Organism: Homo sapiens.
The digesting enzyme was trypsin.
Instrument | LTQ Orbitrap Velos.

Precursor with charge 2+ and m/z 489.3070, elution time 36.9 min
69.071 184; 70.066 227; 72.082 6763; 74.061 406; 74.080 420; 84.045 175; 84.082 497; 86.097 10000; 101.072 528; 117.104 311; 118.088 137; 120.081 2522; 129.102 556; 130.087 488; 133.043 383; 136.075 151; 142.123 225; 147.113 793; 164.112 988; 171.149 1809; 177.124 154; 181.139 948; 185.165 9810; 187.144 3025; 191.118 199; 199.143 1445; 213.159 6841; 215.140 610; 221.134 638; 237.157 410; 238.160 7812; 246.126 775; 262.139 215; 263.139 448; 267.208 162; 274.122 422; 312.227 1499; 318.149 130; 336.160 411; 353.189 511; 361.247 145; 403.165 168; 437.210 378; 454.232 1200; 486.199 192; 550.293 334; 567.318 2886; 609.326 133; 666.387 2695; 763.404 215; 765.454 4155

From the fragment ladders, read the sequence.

The precursor ion at m/z 489.3070 carries charge 2+, so its neutral mass is 976.599 Da.

Here is the y series, read from the C-terminus and starting from water plus a proton (19.018):
y1 181.139: +162.121 = R(+6.02)
y2 238.160: +57.021 = G
y3 353.189: +115.029 = D
y4 454.232: +101.043 = T
y5 567.318: +113.086 = L/I
y6 666.387: +99.069 = V
y7 765.454: +99.067 = V
Between the last y ion and the whole peptide (MH+): 212.15 = possibly L/I + V (order not shown)

From the N-terminus, the b series, with one proton (1.007) as its origin:
b2 213.159: +212.152 = possibly L/I + V (order not shown)
b3 312.227: +99.068 = V

Together the steps give {212.152}VVLTDGR[Label:13C(6)], with each open stretch written as its mass. L stands for leucine or isoleucine, which have the same mass.

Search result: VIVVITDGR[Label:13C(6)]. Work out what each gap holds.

212.152 = VI (calculated 212.152)
Peptide mass: 976.601 Da (calculated).

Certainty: firm
Marked peaks: 72.08 -> Imm-V, 74.06 -> Imm-T, 86.10 -> Imm-L/I, 164.11 -> y1-17, 171.15 -> internal-VV-28, 181.14 -> y1, 185.17 -> a2, 187.14 -> internal-IT-28, 199.14 -> internal-VV, 213.16 -> b2, 215.14 -> internal-IT, 221.13 -> y2-17, 238.16 -> y2, 312.23 -> b3, 336.16 -> y3-17, 353.19 -> y3, 437.21 -> y4-17, 454.23 -> y4, 550.29 -> y5-17, 567.32 -> y5, 666.39 -> y6, 765.45 -> y7